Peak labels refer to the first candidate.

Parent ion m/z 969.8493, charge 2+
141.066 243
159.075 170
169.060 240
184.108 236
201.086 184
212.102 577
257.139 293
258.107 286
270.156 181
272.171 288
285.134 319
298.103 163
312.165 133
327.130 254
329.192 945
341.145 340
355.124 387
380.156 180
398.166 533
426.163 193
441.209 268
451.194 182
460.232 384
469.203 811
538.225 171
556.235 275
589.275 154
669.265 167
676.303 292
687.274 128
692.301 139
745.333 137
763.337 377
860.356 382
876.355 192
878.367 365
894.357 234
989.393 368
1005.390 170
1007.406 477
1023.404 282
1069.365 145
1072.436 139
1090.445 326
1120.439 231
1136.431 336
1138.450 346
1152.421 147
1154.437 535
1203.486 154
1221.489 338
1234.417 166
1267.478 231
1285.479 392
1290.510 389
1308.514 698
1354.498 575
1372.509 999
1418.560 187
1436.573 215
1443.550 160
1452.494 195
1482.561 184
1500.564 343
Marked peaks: b2-H3PO4 at 141.066, internal AS at 159.075, internal AE at 201.086, b3-H3PO4 at 212.102, internal AEG at 258.107, y2 at 272.171, y3-NH3 at 312.165, y3 at 329.192, b4-H3PO4 at 341.145, b5-H3PO4 at 398.166, y4 at 460.232, b6-H3PO4 at 469.203, b7-H3PO4 at 556.235, y5 at 589.275, y6 at 676.303, b8-H3PO4 at 687.274, y7-H2O at 745.333, y7 at 763.337, y8-H2O at 860.356, y8 at 878.367, y9-H2O at 989.393, y9 at 1007.406, y10-CH4SO at 1090.445, y10-H2O at 1136.431, y10 at 1154.437, y11-CH4SO at 1221.489, y11-H2O at 1267.478, y11 at 1285.479, y12-CH4SO at 1308.514, y12-H2O at 1354.498, y12 at 1372.509, y14-CH4SO at 1436.573, y13 at 1443.550, y14-H2O at 1482.561, y14 at 1500.564
Hits:
1. AS(ph)AEGASMM(ox)EDSSEMGPR	fairly high
Formula: C70H116N21O35PS3 | Calculated mass: 1937.6842 Da | Share of listed intensity explained: 67% | Measured neutral mass: 1937.684 Da

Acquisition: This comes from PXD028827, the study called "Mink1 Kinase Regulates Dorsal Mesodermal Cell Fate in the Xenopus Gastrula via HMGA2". The sample is from Xenopus tropicalis. Conditions of this sample: material: whole embryo lysate, soluble fraction; genotype: wild type; treatment: uninjected control; time: stage 11.5. Recorded on LTQ Orbitrap Elite.